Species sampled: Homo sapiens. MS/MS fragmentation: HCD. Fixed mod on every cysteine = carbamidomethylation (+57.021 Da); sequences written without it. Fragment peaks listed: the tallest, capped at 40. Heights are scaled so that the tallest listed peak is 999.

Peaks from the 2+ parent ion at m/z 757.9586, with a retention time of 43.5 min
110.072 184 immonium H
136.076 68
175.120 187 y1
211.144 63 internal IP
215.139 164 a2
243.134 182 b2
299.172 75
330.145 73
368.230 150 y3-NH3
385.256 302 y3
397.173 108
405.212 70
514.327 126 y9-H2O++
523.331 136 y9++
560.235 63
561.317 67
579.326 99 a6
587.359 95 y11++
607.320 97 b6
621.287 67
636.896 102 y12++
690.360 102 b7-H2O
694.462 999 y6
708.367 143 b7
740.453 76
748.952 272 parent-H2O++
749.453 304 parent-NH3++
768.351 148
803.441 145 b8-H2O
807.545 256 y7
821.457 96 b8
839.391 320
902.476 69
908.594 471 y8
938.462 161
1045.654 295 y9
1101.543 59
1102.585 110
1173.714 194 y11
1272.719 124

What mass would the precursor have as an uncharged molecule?
1513.903 Da, which is the difference m/z − 1.00728 multiplied by 2.

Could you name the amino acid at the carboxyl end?
Arginine, R.

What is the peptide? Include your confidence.
ELVGAHTIPLVPLR (high, 99%)

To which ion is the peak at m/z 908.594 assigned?
Identity of m/z 908.594: y8 - the last 8 residues (TIPLVPLR), charge 1+.

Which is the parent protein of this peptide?
Protein FAM43A (FAM43A, Q8N2R8), residues 214 to 227.

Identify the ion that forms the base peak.
The peak at m/z 694.462 is y6: the last 6 residues (PLVPLR), charge 1+.